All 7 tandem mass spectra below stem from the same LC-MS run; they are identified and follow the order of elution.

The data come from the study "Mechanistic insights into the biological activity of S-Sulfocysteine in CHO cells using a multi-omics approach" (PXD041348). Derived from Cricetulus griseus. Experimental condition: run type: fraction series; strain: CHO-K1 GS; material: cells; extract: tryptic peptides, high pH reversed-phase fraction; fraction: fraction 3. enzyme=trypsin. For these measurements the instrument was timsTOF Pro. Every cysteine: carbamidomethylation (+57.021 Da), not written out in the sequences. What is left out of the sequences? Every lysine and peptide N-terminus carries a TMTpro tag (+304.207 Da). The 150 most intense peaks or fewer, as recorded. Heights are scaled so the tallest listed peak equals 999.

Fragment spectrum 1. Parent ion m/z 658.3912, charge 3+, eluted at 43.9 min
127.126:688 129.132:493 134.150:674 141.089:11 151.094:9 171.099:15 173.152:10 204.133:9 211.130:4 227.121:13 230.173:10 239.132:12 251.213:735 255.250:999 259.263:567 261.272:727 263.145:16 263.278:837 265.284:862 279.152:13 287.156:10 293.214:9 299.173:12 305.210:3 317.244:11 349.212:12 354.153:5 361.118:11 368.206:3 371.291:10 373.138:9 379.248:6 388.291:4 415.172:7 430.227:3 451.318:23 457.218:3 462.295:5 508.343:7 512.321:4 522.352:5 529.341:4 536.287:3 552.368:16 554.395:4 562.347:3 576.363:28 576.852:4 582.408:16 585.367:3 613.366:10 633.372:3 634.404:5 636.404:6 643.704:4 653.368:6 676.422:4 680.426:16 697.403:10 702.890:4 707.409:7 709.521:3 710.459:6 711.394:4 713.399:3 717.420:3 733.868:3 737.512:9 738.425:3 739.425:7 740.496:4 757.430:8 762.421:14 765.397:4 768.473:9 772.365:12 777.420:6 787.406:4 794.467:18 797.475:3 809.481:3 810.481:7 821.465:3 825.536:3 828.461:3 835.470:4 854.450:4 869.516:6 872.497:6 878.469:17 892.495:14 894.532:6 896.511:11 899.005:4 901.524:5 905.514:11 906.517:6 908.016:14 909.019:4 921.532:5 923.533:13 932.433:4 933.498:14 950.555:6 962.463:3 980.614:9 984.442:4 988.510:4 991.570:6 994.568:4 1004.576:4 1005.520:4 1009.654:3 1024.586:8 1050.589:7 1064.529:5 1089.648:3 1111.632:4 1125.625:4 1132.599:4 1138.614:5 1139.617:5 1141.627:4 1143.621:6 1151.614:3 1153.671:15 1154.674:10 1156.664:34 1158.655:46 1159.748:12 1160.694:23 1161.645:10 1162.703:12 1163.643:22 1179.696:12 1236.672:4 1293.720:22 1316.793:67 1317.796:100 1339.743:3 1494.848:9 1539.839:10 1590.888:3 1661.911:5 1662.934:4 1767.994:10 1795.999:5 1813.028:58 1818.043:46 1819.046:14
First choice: KGEGAQNQTK - 0.90
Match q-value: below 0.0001
Observed mass: 1972.152 Da
Fragment matches: reporter (127.126), reporter (129.132), reporter (134.150), y1 (451.318), b3^2 (462.295), y2 (552.368), y3 (680.426), b8-NH3^2 (702.890), a1 (709.521), b8^2 (711.394), b1 (737.512), y4 (794.467), y7 (1050.589), b6 (1179.696)

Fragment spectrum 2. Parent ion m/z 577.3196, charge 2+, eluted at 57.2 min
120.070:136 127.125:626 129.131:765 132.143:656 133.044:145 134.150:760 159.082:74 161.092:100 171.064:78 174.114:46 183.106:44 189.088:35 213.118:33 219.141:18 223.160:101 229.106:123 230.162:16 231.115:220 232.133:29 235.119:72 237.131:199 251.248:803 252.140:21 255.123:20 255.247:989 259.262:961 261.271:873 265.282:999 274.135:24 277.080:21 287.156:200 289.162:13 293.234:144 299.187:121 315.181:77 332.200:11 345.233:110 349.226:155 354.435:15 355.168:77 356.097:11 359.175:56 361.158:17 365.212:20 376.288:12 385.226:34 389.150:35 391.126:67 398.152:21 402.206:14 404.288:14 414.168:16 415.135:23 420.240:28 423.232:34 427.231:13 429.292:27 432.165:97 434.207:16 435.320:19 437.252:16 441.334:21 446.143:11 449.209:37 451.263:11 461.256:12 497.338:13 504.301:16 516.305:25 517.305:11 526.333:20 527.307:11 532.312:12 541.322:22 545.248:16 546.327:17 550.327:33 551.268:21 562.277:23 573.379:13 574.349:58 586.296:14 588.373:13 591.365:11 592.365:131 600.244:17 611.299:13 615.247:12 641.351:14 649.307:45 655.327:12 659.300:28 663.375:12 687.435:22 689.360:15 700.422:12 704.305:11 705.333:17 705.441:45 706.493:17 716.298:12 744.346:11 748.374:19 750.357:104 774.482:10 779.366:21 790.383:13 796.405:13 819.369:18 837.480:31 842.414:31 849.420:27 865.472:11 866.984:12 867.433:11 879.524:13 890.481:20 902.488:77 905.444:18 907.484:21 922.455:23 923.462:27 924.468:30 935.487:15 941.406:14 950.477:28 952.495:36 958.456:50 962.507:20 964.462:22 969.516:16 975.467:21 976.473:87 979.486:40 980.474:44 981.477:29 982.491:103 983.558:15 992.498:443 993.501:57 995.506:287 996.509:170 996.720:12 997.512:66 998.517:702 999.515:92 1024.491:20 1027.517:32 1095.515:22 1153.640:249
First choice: VTSLCNR - 0.90
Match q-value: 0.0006
Observed mass: 1152.625 Da
Fragment matches: reporter (127.125), reporter (129.131), reporter (132.143), C(cam) immonium (133.044), reporter (134.150), y2 (289.162), a1 (376.288), b1 (404.288), y3-NH3 (432.165), y4-NH3 (545.248), y4 (562.277), b3-H2O (574.349), b3 (592.365), y5 (649.307), b4-H2O (687.435), b4 (705.441), y6 (750.357), a5 (837.480), b5 (865.472), b6-NH3 (962.507), prec (1153.640)

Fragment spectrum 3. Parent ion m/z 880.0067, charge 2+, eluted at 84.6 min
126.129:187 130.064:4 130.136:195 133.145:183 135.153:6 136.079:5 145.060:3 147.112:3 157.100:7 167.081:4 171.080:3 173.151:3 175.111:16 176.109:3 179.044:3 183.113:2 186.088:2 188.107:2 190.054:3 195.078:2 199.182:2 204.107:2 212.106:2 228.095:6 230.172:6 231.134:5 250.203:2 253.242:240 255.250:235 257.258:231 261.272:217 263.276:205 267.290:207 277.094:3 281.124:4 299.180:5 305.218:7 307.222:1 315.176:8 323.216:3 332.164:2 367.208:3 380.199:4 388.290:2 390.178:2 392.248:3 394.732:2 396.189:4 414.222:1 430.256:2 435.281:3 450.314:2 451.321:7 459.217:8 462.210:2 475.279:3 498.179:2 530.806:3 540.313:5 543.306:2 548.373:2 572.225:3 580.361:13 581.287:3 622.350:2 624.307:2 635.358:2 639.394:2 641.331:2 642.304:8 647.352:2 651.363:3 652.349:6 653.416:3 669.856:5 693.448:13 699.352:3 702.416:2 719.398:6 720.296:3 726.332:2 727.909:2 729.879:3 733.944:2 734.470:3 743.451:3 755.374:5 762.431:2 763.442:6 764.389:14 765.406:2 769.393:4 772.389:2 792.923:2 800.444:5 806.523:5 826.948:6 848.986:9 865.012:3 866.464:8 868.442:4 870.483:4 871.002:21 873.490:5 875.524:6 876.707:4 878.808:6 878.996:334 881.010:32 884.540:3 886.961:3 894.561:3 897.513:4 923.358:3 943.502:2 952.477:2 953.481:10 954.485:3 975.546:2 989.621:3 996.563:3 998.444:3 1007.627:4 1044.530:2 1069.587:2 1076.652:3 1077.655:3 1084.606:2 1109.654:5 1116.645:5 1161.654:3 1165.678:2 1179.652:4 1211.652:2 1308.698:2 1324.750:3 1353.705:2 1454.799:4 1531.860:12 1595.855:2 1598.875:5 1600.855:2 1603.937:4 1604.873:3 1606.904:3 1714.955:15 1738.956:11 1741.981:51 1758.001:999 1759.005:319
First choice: STTGNTSLLEK - 0.90
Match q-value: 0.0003
Observed mass: 1757.999 Da
Fragment matches: reporter (126.129), reporter (130.136), reporter (133.145), reporter (135.153), b1 (392.248), y1 (451.321), b2-H2O (475.279), y2 (580.361), b4 (651.363), y3 (693.448), b5 (765.406), y4 (806.523), b6 (866.464), prec-H2O^2 (871.002), b7 (953.481), b7 isotope (954.485), b9-H2O (1161.654), y8 (1165.678), b9 (1179.652), b10 (1308.698), prec (1759.005)

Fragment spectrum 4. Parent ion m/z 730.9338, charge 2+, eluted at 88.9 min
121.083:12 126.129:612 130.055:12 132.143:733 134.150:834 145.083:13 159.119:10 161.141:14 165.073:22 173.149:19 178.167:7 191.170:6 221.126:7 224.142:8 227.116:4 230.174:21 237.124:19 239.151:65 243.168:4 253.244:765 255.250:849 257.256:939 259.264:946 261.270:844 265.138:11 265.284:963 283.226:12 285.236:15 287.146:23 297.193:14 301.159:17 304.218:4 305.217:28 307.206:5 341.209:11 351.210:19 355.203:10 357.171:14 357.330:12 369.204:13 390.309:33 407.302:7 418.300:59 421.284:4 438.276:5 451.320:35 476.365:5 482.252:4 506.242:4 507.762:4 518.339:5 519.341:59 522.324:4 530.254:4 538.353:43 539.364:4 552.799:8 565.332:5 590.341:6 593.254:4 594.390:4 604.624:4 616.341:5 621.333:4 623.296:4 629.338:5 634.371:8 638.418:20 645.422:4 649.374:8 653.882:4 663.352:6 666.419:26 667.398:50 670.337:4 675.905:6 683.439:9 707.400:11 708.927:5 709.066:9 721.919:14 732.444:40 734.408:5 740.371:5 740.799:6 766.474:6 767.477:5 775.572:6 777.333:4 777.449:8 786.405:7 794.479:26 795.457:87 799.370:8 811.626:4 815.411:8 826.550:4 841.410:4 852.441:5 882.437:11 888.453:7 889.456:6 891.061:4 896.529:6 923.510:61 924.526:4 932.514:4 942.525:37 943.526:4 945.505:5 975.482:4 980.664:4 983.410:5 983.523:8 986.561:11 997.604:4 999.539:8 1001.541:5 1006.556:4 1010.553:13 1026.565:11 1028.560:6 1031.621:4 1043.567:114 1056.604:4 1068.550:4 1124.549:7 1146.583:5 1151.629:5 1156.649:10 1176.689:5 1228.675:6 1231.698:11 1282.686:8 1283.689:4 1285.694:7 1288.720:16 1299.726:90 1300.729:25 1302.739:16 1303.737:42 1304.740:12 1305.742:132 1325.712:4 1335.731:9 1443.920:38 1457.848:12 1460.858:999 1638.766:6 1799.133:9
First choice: ITFQESK - 0.90
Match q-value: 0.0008
Observed mass: 1459.853 Da
Fragment matches: reporter (126.129), reporter (132.143), reporter (134.150), intact tag (305.217), a1 (390.309), b1 (418.300), y1 (451.320), b2 (519.341), y2 (538.353), a3 (638.418), b3 (666.419), y3 (667.398), b4-NH3 (777.449), b4 (794.479), y4 (795.457), b5 (923.510), y5-H2O (924.526), y5 (942.525), y5 isotope (943.526), b6 (1010.553), y6 (1043.567), prec (1460.858)

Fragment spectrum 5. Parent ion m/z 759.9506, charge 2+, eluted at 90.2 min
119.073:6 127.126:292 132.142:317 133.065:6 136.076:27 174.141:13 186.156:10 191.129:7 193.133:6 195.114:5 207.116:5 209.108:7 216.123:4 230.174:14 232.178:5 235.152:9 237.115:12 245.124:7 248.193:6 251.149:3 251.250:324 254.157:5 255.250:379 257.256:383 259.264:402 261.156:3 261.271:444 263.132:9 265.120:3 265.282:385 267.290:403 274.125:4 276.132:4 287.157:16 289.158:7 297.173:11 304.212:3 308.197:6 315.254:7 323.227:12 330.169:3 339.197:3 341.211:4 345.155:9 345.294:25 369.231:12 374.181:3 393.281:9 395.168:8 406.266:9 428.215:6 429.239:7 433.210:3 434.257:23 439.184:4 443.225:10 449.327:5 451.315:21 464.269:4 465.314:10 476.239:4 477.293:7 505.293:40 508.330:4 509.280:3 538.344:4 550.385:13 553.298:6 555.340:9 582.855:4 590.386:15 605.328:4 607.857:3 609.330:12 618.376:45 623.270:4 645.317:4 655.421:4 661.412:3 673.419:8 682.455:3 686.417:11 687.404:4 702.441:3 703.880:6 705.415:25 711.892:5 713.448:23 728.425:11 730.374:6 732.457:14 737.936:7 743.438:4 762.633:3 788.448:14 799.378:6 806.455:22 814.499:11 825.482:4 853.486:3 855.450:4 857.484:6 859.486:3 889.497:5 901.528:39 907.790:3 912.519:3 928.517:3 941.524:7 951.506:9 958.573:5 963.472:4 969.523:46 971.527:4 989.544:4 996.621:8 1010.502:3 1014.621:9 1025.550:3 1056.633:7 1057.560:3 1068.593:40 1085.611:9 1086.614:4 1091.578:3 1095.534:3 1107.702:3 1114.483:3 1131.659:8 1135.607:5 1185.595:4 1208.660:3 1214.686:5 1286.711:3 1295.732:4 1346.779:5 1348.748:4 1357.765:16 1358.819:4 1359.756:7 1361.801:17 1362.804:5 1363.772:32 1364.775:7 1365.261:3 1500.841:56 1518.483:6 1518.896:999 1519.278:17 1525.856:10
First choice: EAISTYVK - 0.90
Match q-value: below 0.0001
Observed mass: 1517.887 Da
Fragment matches: reporter (127.126), reporter (132.142), Y immonium (136.076), a1 (406.266), b1 (434.257), y1 (451.315), a2 (477.293), b2 (505.293), y2 (550.385), a3 (590.386), b3 (618.376), b4-H2O (687.404), b4 (705.415), y3 (713.448), b5-H2O (788.448), b5 (806.455), y4 (814.499), y5 (901.528), a6 (941.524), b6-H2O (951.506), b6 (969.523), y6 (1014.621), b7 (1068.593), prec (1518.896)

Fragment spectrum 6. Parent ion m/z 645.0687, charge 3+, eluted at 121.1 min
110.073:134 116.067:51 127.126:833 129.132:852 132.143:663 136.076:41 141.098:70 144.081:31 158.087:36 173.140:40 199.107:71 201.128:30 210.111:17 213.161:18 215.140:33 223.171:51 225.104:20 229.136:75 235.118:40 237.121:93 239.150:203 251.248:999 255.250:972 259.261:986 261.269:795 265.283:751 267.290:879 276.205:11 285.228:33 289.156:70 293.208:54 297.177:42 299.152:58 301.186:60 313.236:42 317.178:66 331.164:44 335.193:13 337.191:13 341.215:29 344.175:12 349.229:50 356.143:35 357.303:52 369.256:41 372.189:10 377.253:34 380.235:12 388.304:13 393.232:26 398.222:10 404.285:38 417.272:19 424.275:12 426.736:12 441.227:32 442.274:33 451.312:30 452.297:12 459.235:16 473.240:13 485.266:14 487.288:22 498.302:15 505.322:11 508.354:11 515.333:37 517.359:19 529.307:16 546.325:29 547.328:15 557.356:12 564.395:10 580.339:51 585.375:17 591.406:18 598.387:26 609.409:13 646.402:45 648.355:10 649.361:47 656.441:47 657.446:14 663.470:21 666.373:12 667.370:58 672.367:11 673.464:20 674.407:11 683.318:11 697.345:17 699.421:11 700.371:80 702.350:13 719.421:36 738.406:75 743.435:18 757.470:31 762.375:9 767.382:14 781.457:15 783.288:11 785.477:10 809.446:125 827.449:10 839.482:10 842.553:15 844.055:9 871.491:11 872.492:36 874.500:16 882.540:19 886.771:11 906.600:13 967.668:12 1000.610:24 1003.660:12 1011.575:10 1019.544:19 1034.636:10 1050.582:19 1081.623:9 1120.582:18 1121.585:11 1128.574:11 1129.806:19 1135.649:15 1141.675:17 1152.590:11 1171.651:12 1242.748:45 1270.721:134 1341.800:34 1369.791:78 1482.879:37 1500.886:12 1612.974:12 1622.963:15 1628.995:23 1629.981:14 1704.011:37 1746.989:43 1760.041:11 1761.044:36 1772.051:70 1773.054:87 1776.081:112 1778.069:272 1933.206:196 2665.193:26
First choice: VLRPEELEVLK - 0.90
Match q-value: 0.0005
Observed mass: 1932.184 Da
Fragment matches: reporter (127.126), reporter (129.132), reporter (132.143), b4-NH3^2 (377.253), b1 (404.285), y1 (451.312), b2 (517.359), y2 (564.395), b3-NH3 (656.441), b3-NH3 isotope (657.446), y3 (663.470), b3 (673.464), b5-NH3 (882.540), b6-NH3 (1011.575), y6 (1034.636), b7 (1141.675), b8 (1270.721), a9 (1341.800), b9 (1369.791), b10 (1482.879)

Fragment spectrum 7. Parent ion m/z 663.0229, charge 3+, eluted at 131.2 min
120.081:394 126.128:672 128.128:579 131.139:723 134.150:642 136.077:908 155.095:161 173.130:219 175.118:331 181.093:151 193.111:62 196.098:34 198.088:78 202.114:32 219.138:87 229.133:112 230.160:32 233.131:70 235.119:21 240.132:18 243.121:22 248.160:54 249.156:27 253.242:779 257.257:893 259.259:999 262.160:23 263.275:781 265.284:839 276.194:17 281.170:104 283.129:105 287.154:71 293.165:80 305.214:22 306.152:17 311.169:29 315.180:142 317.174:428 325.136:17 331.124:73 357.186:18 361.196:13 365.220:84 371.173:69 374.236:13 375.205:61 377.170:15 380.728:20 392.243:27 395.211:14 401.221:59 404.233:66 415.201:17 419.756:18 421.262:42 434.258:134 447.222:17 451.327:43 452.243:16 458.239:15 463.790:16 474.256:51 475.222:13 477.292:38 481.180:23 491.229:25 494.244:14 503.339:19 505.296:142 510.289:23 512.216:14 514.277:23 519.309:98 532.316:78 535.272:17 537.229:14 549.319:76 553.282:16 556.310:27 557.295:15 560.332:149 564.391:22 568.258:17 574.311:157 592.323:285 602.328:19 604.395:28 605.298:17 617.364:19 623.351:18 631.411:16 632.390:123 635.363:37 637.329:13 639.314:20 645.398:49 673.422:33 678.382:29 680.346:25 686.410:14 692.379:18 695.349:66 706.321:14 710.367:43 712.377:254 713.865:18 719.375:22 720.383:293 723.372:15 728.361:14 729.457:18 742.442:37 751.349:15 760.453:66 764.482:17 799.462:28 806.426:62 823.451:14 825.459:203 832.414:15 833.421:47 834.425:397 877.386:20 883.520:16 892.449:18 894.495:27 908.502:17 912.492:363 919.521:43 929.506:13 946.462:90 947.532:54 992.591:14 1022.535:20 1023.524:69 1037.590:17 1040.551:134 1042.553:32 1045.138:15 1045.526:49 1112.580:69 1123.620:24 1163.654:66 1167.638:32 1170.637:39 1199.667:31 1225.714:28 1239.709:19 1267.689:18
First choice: EASAGNLQSLYQFVR - 0.99
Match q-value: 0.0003
Observed mass: 1986.047 Da
Fragment matches: F immonium (120.081), reporter (126.128), reporter (128.128), reporter (131.139), reporter (134.150), Y immonium (136.077), y1 (175.118), intact tag (305.214), internal QFV (375.205), y3-NH3 (404.233), y3 (421.262), b1 (434.258), a2 (477.292), b2 (505.296), y4 (549.319), b3-H2O (574.311), b3 (592.323), y5-NH3 (695.349), y5 (712.377), b5 (720.383), a6 (806.426), y6 (825.459), b6 (834.425), y7-H2O (894.495), y7 (912.492), b7-H2O (929.506), y8-H2O (1022.535), y8-NH3 (1023.524), y8 (1040.551), y10 (1267.689)